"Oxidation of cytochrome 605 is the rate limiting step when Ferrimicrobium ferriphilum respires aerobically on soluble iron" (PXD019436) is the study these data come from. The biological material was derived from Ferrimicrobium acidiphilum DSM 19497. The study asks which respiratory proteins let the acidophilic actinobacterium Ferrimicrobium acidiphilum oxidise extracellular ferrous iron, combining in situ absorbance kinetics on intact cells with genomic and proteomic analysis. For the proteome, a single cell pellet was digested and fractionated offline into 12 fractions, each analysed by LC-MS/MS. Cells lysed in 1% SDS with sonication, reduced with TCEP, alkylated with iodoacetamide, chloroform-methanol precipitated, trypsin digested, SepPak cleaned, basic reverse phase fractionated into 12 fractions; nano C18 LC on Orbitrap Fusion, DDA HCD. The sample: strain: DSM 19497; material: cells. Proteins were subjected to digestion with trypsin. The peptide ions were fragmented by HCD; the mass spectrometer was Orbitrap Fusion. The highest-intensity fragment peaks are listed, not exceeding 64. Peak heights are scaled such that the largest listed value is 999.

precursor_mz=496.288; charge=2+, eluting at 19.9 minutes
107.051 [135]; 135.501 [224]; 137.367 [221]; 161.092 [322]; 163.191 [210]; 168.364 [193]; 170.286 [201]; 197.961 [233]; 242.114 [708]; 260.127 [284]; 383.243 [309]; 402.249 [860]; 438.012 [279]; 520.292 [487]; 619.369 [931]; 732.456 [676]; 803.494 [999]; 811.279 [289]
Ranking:
* TSAIVHHVK 0.99
Calculated monoisotopic mass: 990.5611 Da
Cleavages seen: 4 of 8
Species: Ferrimicrobium acidiphilum
Measured neutral mass: 990.561 Da
Order not fixed by the main ion series: T1-S2, V5-H6, H7-K9
Peaks accounted for:
107.051 [135] unknown; 135.501 [224] unknown; 137.367 [221] unknown; 161.092 [322] a2+; 163.191 [210] unknown; 168.364 [193] unknown; 170.286 [201] unknown; 197.961 [233] unknown; 242.114 [708] b3-H2O+; 260.127 [284] b3+; 383.243 [309] y3+; 402.249 [860] y7++; 438.012 [279] unknown; 520.292 [487] unknown; 619.369 [931] y5+; 732.456 [676] y6+; 803.494 [999] y7+; 811.279 [289] unknown